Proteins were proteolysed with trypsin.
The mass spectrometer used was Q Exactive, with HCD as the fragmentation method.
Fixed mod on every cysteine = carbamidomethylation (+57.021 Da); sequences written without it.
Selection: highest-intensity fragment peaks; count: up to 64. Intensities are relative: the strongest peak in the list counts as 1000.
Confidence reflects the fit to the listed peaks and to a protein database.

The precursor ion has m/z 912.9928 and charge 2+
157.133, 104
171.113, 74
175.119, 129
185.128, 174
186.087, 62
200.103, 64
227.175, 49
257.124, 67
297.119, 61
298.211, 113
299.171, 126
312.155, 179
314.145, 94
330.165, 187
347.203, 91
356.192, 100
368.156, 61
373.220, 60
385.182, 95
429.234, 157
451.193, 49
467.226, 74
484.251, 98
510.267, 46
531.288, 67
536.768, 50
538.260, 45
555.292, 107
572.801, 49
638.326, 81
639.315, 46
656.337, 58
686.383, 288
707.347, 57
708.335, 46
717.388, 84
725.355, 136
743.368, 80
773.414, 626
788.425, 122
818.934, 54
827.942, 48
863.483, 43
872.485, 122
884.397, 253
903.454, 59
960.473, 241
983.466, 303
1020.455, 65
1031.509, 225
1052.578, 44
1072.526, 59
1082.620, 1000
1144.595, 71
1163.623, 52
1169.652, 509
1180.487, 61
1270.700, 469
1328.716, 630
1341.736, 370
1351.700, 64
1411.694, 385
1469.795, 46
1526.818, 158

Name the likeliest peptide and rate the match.
- VAQGQATSPLVSPLEATR, probability 0.99

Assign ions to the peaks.
1082.620 is y10+, 773.414 is y7+, 1169.652 is y11+, 1270.700 is y12+, 1341.736 is y13+, 686.383 is y6+, 1526.818 is y15+, 725.355 is b8-H2O+, 175.119 is y1+, 299.171 is b3+, 872.485 is y8+, 555.292 is b6+, 356.192 is b4+, 484.251 is b5+, 385.182 is int AQGQ, 314.145 is int QGQ, 347.203 is y3+, 638.326 is b7-H2O+, 743.368 is b8+, 467.226 is b5-NH3+, 171.113 is b2+, 257.124 is int AQG, 200.103 is int AQ, 186.087 is int QG, 656.337 is b7+, 818.934 is y16-H2O++, 827.942 is y16++, 639.315 is b7-NH3+, 1469.795 is y14+, 538.260 is b6-NH3+, 1052.578 is b11+

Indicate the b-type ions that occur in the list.
b2, b3, b4, b5, b6, b7, b8 and b11.

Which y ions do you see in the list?
y1, y3, y6, y7, y8, y10, y11, y12, y13, y14, y15 and y16.

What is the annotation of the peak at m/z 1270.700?
That's y12+ at m/z 1270.700, in other words the last 12 residues (TSPLVSPLEATR), charge 1+.

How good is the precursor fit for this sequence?
With a calculated m/z of 912.9943, the error comes to -1.7 ppm.